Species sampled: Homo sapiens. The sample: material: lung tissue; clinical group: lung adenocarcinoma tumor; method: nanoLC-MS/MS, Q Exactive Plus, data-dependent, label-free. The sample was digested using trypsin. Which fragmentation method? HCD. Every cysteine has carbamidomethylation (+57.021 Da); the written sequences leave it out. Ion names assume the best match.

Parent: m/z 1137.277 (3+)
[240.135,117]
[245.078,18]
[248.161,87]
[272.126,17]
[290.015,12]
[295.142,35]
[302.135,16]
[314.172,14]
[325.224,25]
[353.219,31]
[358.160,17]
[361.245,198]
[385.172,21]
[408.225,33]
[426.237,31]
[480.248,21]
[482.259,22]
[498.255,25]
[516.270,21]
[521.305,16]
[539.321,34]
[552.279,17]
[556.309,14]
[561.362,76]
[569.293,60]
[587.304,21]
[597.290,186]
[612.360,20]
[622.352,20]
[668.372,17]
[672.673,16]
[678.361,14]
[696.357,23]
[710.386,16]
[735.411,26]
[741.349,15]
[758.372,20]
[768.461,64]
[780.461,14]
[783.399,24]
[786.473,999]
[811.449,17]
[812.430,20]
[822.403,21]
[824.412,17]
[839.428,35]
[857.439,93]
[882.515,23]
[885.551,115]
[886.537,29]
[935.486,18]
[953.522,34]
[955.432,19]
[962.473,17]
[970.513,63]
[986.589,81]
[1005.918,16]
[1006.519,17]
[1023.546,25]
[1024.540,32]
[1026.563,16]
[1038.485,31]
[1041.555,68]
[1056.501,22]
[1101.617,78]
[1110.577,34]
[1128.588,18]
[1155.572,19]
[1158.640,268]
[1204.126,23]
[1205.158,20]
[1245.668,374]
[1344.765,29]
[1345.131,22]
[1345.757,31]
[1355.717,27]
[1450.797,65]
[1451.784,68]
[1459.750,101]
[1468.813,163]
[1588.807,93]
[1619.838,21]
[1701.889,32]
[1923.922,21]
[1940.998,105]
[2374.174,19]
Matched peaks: 240.135 (int(PAA)) | 245.078 (int(ED)) | 248.161 (y2) | 302.135 (b3) | 314.172 (int(AIE)) | 353.219 (int(LPAA)) | 358.160 (int(IED)) | 361.245 (y3) | 385.172 (b4-H2O) | 426.237 (int(TVPQ)) | 482.259 (int(PAAIE)) | 498.255 (b5-H2O) | 516.270 (b5) | 539.321 (int(PQSIL)) | 561.362 (y5) | 569.293 (b6-H2O) | 587.304 (b6) | 597.290 (int(PAAIED)) | 741.349 (b8-NH3) | 758.372 (b8) | 768.461 (y7-H2O) | 786.473 (y7) | 839.428 (b9-H2O) | 857.439 (b9) | 885.551 (y8) | 970.513 (b10) | 986.589 (y9) | 1023.546 (b11-H2O) | 1024.540 (b11-NH3) | 1041.555 (b11) | 1101.617 (y10) | 1110.577 (b12-H2O) | 1128.588 (b12) | 1158.640 (y11) | 1245.668 (y12) | 1355.717 (b14) | 1450.797 (b15-H2O) | 1451.784 (b15-NH3) | 1459.750 (y14) | 1468.813 (b15) | 1588.807 (y15) | 1701.889 (y16) | 1940.998 (y19)
ID: EATTLANGVLASLNLPAAIEDVSGDTVPQSILTK as its M+1 isotope (high, 90%)
Mods: none | Molecular formula: C148H250N38O53 | Intensity explained: 82% | Protein match: Programmed cell death 6-interacting protein (PDCD6IP, Q8WUM4) | Location: 387-420